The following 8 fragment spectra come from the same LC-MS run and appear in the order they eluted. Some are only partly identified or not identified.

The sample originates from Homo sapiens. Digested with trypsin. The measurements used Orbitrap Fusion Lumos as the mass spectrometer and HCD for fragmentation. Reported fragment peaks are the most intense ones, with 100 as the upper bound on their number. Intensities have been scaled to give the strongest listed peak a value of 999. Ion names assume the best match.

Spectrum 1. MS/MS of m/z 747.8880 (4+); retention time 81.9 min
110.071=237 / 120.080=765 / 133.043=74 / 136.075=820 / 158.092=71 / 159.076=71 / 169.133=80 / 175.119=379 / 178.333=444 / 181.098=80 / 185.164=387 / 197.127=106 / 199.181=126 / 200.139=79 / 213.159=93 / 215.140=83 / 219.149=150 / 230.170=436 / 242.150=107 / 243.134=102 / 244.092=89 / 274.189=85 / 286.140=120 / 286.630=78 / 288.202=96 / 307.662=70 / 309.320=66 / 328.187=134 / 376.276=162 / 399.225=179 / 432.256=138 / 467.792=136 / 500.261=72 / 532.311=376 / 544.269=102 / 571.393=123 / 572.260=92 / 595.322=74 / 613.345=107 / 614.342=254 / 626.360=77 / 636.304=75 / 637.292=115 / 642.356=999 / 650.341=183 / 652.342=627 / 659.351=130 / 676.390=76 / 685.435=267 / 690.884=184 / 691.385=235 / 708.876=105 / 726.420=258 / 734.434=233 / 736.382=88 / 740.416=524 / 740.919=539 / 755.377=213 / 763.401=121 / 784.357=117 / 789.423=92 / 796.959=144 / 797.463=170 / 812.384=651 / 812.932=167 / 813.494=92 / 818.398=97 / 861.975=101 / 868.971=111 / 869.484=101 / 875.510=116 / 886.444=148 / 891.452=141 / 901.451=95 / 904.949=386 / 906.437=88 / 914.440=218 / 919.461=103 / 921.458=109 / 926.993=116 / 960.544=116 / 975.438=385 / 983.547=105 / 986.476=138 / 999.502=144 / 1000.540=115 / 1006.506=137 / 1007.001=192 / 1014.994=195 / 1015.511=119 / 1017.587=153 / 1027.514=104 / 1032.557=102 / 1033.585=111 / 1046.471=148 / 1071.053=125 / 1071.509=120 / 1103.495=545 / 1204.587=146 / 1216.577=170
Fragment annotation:
y1 +R: 175.119
y2 +V: 274.189
y5 +ALI: 571.393
y6 +N: 685.435
y7 +Q: 813.494
y9 +GF: 1017.587
y15++: 983.547
b8++: 755.377
b11++ +LGE: 904.949
b12++ +Y: 986.476
b13++ +G: 1014.994
y1-NH3: 158.092
y9-NH3: 1000.540
immonium F: 120.080
immonium C(cam): 133.043
immonium Y: 136.075
intact tag: 230.170
Peptide: [+229.1629]-QN[+0.9840]C[+57.0215]DQFEK[+229.1629]LGEYGFQNALIVR
Match confidence: more likely than not, 70%
Next best: [+229.1629]-QNC[+57.0215]DQ[+0.9840]FEK[+229.1629]LGEYGFQNALIVR (less likely, 15%); [+229.1629]-Q[+0.9840]NC[+57.0215]DQFEK[+229.1629]LGEYGFQNALIVR (less likely, 10%)
Protein match: Albumin (ALB, P02769)
Location: 413-433

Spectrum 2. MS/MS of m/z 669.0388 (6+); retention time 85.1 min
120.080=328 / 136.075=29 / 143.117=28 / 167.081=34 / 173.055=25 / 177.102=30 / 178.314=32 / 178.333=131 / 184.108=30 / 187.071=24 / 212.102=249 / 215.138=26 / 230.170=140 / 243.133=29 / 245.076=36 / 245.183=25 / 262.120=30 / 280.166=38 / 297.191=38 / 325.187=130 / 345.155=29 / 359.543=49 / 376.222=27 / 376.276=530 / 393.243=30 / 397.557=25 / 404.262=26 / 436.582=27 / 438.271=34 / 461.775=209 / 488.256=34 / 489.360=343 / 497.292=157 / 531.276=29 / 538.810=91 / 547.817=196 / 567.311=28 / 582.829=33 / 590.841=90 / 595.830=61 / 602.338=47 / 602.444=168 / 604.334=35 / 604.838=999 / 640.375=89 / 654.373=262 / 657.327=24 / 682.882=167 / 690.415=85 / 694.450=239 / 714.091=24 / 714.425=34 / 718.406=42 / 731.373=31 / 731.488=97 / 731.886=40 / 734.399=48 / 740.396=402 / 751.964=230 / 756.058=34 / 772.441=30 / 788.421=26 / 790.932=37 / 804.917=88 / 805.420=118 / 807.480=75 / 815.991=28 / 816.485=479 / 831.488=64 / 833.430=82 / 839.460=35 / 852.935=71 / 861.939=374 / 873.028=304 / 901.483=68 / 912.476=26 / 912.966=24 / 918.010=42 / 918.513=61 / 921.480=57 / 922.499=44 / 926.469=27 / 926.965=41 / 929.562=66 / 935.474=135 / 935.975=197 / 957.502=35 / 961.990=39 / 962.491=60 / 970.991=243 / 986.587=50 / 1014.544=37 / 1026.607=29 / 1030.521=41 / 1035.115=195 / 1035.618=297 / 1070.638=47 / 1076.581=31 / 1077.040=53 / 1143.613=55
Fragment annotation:
y1 +K[+229.1629]: 376.276
y2 +L: 489.360
y2++: 245.183
y3 +L: 602.444
y4 +E: 731.488
y8++: 694.450
y9++ +N[+0.9840]: 751.964
y10++ +E: 816.485
y11++ +L: 873.028
y12++ +I: 929.562
y13++ +N: 986.587
y14++ +P: 1035.115
y14+++: 690.415
y15++ +A: 1070.638
y15+++: 714.091
b3++ +[+229.1629]-YGK[+229.1629]: 404.262
b4++ +D: 461.775
b5++ +A: 497.292
b6++ +T: 547.817
b7++ +N: 604.838
b8++ +V: 654.373
b9++ +G: 682.882
b10++ +D: 740.396
b11++ +E: 804.917
b12++ +G: 833.430
b13++ +G: 861.939
b14++ +F: 935.474
b15++ +A: 970.991
y10-H2O++: 807.480
y14-NH3++: 1026.607
b6-H2O++: 538.810
b7-H2O++: 595.830
b10-NH3++: 731.886
b13-H2O++: 852.935
b14-H2O++: 926.469
b14-NH3++: 926.965
b15-H2O++: 961.990
int. GD: 173.055
int. PN-CO: 184.108
int. DA: 187.071
int. PN: 212.102
int. LE-CO: 215.138
int. LE: 243.133
int. DE: 245.076
int. GGF: 262.120
int. PNI: 325.187
int. PNIL: 438.271
int. PNILE: 567.311
int. EN[+0.9840]K[+229.1629]: 602.338
int. EN[+0.9840]K[+229.1629]E: 731.373
immonium F: 120.080
immonium Y: 136.075
intact tag: 230.170
y15+++ 13C: 714.425
b11++ 13C: 805.420
b14++ 13C: 935.975
b15-H2O++ 13C: 962.491
y14++ 13C: 1035.618
Peptide: [+229.1629]-YGK[+229.1629]DATNVGDEGGFAPNILEN[+0.9840]K[+229.1629]EGLELLK[+229.1629]
Match confidence: highly likely, 95%
Next best: none close
Intensity explained: 83%
Bond coverage: 23 of 28
Protein match: Alpha-enolase (ENO1, P06733)
Location: 200-228

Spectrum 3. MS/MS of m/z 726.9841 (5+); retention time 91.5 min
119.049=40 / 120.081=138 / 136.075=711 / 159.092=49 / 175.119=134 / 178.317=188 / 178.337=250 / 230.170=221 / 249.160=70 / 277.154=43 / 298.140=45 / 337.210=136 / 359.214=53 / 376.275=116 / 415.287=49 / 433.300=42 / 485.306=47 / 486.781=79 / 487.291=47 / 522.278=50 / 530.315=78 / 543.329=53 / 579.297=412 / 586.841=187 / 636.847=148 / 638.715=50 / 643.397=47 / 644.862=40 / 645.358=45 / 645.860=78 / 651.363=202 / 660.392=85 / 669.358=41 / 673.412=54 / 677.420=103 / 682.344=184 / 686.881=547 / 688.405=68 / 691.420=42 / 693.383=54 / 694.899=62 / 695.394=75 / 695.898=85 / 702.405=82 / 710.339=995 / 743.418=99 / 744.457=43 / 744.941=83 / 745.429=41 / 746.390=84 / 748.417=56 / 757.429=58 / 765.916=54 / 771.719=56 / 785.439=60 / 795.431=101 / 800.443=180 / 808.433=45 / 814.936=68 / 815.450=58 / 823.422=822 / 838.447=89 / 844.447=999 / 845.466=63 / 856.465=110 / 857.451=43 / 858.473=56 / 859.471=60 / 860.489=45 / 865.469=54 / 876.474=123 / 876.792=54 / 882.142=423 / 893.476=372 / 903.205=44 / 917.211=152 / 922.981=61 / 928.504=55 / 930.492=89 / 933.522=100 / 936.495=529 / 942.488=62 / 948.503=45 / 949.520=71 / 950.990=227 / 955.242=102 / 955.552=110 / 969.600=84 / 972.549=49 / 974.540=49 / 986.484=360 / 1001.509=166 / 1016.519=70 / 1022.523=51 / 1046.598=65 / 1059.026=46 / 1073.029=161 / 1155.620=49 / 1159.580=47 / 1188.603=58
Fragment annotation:
y1 +R: 175.119
y6: 673.412
y6++: 337.210
y9 +VAE: 972.549
y9++: 486.781
y10++ +L: 543.329
y11++ +S: 586.841
y12++ +E: 651.363
y13++ +A: 686.881
y14++ +I: 743.418
y15++ +N: 800.443
y17++ +GE: 893.476
y18++ +N[+0.9840]: 950.990
y19++ +T: 1001.509
y20++ +D: 1059.026
y22+++ +GK[+229.1629]: 844.447
y23+++ +L: 882.142
y24+++ +Y: 936.495
b1 +[+229.1629]-E: 359.214
b2 +Y: 522.278
b3 +G: 579.297
b4 +M: 710.339
b5 +I: 823.422
b6 +Y: 986.484
b9++ +LGK[+229.1629]: 757.429
b10++ +D: 814.936
b11++ +T: 865.469
b12++ +N[+0.9840]: 922.981
b15++ +GEN: 1073.029
y8-NH3: 856.465
b9-H2O++: 748.417
b13-H2O++: 942.488
a4: 682.344
a5: 795.431
int. IY-CO: 249.160
int. IY: 277.154
int. GK[+229.1629]: 415.287
int. GK[+229.1629]D: 530.315
int. LGK[+229.1629]D: 643.397
immonium Y: 136.075
intact tag: 230.170
Peptide: [+229.1629]-EYGMIYLGK[+229.1629]DTN[+0.9840]GENIAESLVAEGLATRR isolated at M+1
Match confidence: highly likely, 90%
Next best: none close
Intensity explained: 68%
Bond coverage: 20 of 28
Protein match: Staphylococcal nuclease domain-containing protein 1 (SND1, Q7KZF4)
Location: 108-136

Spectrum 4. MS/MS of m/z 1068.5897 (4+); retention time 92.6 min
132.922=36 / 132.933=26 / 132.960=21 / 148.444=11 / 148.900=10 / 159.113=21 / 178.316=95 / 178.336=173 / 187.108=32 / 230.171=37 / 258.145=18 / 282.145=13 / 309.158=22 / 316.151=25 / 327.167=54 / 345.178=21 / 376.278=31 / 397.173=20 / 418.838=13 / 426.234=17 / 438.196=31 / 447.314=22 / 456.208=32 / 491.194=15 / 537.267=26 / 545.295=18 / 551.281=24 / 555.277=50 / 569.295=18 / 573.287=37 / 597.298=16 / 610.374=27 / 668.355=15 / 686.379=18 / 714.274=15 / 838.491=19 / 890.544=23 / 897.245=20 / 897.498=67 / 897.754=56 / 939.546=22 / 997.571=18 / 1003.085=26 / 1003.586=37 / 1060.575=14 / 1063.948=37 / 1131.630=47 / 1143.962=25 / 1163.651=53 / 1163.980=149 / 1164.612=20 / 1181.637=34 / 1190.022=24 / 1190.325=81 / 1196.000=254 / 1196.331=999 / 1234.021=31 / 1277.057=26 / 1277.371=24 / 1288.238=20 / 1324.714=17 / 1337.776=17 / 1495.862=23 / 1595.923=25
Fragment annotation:
y1 +K[+229.1629]: 376.278
y2 +A: 447.314
y3 +Y: 610.374
y5 +EV: 838.491
y6 +T: 939.546
y14++: 1003.085
y25+++: 1063.948
y28+++ +PSD: 1163.651
y29+++ +P: 1196.000
b3 +TGV: 258.145
b4 +S: 345.178
b6 +VE: 573.287
b7 +I: 686.379
b4-H2O: 327.167
b5-H2O: 426.234
b6-H2O: 555.277
b7-H2O: 668.355
b21-H2O++: 1060.575
a6: 545.295
int. PPS: 282.145
int. SVE: 316.151
int. PPSD: 397.173
intact tag: 230.171
y14++ 13C: 1003.586
y28+++ 13C: 1163.980
y29+++ 13C: 1196.331
Peptide: TGVSVEIPPSDSISETVILRGEPEK[+229.1629]LGQALTEVYAK[+229.1629]
Match confidence: highly likely, 90%
Next best: none close
Intensity explained: 62%
Bond coverage: 12 of 35
Protein match: Vigilin (HDLBP, Q00341)
Location: 325-360

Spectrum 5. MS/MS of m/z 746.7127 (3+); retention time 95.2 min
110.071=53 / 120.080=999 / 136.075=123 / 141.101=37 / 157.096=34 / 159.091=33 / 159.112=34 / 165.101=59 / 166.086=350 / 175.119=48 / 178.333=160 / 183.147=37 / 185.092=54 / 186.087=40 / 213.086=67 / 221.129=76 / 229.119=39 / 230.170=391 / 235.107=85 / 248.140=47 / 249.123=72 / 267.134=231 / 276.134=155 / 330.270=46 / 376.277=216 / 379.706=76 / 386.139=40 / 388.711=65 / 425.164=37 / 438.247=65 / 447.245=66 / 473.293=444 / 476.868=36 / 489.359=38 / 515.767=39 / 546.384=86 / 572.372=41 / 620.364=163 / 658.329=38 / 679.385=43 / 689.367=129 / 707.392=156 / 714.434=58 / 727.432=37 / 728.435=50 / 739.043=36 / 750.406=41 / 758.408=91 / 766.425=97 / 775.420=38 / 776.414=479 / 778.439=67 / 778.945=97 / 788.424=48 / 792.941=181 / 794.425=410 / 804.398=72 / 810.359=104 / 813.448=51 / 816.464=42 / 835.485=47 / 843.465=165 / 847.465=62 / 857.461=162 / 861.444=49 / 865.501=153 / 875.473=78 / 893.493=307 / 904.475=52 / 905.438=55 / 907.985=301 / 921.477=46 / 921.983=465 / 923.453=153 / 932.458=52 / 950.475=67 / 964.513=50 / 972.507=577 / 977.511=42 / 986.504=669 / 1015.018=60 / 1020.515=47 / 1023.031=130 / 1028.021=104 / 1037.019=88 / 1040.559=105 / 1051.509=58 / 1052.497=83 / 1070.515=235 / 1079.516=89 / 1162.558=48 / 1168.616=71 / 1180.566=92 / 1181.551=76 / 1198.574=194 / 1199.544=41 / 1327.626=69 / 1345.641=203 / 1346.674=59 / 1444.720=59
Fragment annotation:
y1 +F: 166.086
y2 +T: 267.134
y6: 810.359
y7 +L: 923.453
y8 +F: 1070.515
y9 +Q: 1198.574
y10 +F: 1345.641
y11 +V: 1444.720
b2 +K[+229.1629]D: 473.293
b3 +F: 620.364
b4 +S: 707.392
b5 +S: 794.425
b6 +V: 893.493
b6++: 447.245
b7 +F: 1040.559
b8 +Q: 1168.616
b11++ +FLR: 792.941
b12++ +E: 857.461
b13++ +E: 921.983
b14++ +E: 986.504
b15++ +T: 1037.019
y2-H2O: 249.123
y7-H2O: 905.438
y8-H2O: 1052.497
y9-H2O: 1180.566
y9-NH3: 1181.551
y10-H2O: 1327.626
b5-H2O: 776.414
b5-H2O++: 388.711
b6-H2O++: 438.247
b15-H2O++: 1028.021
a1: 330.270
a5: 766.425
a6: 865.501
int. FS: 235.107
int. FQ-CO: 248.140
int. FQ: 276.134
immonium F: 120.080
intact tag: 230.170
Peptide: K[+229.1629]DFSSVFQFLREEETF
Match confidence: almost certain, 98%
Next best: none close
Intensity explained: 64%
Bond coverage: 14 of 15
Protein match: 3-hydroxyisobutyrate dehydrogenase, mitochondrial (HIBADH, P31937)
Location: 321-336

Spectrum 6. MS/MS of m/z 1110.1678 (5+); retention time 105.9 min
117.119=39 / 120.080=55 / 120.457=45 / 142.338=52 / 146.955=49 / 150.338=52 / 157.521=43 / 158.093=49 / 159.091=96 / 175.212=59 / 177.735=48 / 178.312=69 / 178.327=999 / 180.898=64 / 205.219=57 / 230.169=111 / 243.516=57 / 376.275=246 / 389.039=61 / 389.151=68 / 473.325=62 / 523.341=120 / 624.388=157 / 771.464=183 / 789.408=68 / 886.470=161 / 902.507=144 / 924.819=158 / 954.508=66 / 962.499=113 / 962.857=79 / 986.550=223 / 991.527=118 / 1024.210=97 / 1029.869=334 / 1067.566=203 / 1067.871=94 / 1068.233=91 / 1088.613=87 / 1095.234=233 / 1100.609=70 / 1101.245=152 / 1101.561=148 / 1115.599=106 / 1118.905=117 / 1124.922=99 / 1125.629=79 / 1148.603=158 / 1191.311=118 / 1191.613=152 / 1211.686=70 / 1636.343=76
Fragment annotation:
y1 +K[+229.1629]: 376.275
y2 +F: 523.341
y3 +T: 624.388
y4 +F: 771.464
y6 +SQ: 986.550
y7 +E: 1115.599
b14++: 1125.629
b17+++ +EYD: 886.470
b18+++ +D: 924.819
b19+++ +L: 962.499
b20+++ +S: 991.527
b21+++ +D: 1029.869
b22+++ +L: 1067.566
b23+++ +T: 1101.245
b24+++ +A: 1124.922
b25+++ +A: 1148.603
int. C[+57.0215]LD: 389.151
immonium F: 120.080
immonium W: 159.091
intact tag: 230.169
Peptide: [+229.1629]-GLATFC[+57.0215]LDK[+229.1629]EALK[+229.1629]DEYDDLSDLTAAQQETLSDWESQFTFK[+229.1629] isolated at M+1
Match confidence: highly likely, 90%
Next best: none close
Intensity explained: 46%
Bond coverage: 16 of 39
Protein match: Membrane-associated progesterone receptor component 1 (PGRMC1, O00264)
Location: 124-163

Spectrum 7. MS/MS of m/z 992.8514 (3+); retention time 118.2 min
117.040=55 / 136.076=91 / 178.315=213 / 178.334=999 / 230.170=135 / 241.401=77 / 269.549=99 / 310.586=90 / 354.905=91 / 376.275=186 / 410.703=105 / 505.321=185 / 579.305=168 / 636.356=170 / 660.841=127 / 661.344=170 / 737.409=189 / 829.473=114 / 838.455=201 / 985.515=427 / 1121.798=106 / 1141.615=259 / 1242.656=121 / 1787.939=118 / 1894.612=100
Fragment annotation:
y1 +K[+229.1629]: 376.275
y2 +E: 505.321
y3 +M: 636.356
y4 +T: 737.409
y5 +T: 838.455
y6 +F: 985.515
y8 +GV: 1141.615
y9 +T: 1242.656
b5: 829.473
b9++: 579.305
b10++ +Y: 660.841
immonium Y: 136.076
intact tag: 230.170
b10++ 13C: 661.344
Peptide: IK[+229.1629]WGDAGAEYVVESTGVFTTMEK[+229.1629]
Match confidence: almost certain, 99%
Next best: none close
Intensity explained: 55%
Bond coverage: 11 of 22
Protein match: Glyceraldehyde-3-phosphate dehydrogenase (GAPDH, P04406)
Location: 85-107

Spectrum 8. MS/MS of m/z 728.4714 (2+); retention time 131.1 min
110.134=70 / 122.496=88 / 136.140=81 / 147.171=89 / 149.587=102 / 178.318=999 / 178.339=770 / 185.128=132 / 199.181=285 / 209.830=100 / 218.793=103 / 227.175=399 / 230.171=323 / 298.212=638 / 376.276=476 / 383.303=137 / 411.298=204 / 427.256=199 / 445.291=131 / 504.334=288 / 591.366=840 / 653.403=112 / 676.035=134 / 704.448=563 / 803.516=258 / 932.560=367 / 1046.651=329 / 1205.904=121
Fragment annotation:
y1 +K[+229.1629]: 376.276
y2 +Q: 504.334
y3 +S: 591.366
y4 +L: 704.448
y5 +V: 803.516
y6 +E: 932.560
b2 +LI: 227.175
b3 +A: 298.212
b4 +L: 411.298
a2: 199.181
a4: 383.303
int. IA: 185.128
int. ALLE: 427.256
intact tag: 230.171
Peptide: LIALLEVLSQK[+229.1629]
Match confidence: almost certain, 99%
Next best: none close
Intensity explained: 61%
Bond coverage: 9 of 10